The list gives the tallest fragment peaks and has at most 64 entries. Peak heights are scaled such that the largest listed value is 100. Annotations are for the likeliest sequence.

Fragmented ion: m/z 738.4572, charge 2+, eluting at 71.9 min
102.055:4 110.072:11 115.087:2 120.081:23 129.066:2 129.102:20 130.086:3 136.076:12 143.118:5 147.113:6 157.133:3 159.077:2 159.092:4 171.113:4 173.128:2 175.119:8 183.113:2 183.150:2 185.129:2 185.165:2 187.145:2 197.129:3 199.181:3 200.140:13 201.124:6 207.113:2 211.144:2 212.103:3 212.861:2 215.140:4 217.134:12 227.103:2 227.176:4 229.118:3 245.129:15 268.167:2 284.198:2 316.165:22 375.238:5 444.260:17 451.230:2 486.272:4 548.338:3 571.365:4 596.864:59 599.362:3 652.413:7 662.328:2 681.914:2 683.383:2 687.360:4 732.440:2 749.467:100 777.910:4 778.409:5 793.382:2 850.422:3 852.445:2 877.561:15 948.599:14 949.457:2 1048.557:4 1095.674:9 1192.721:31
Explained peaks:
120.081: immonium F
143.118: a2
171.113: b2
175.119: y1
183.150: int(IP-CO)
200.140: int(AK)
211.144: int(IP)
217.134: int(PF-CO)
245.129: int(PF)
268.167: int(GIP)
284.198: b3
316.165: int(PFA)
375.238: y7++
444.260: int(PFAK)
548.338: y10++
596.864: y11++
599.362: b6
652.413: y6
681.914: y13++
732.440: y7-NH3
749.467: y7
877.561: y8
948.599: y9
1095.674: y10
1192.721: y11
Rank 1: LGIPFAKPPLGPLR - 0.99
Error: -1.7 ppm | Intensity explained: 71% | Backbone bonds with an ion: 9 of 13 | Neutral mass: 1474.900 Da | Order not shown by the fragments: P9-L13

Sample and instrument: Sample source (organism): Homo sapiens. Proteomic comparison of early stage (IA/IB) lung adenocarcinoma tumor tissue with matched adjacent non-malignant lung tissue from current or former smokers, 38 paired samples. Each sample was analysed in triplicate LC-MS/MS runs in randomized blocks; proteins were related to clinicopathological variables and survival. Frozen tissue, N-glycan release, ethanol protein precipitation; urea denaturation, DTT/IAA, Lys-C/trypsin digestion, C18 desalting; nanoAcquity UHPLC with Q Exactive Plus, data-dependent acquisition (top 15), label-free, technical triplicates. Recorded for this sample: material: lung tissue; clinical group: lung adenocarcinoma tumor; method: nanoLC-MS/MS, Q Exactive Plus, data-dependent, label-free. Spectra were acquired by HCD fragmentation.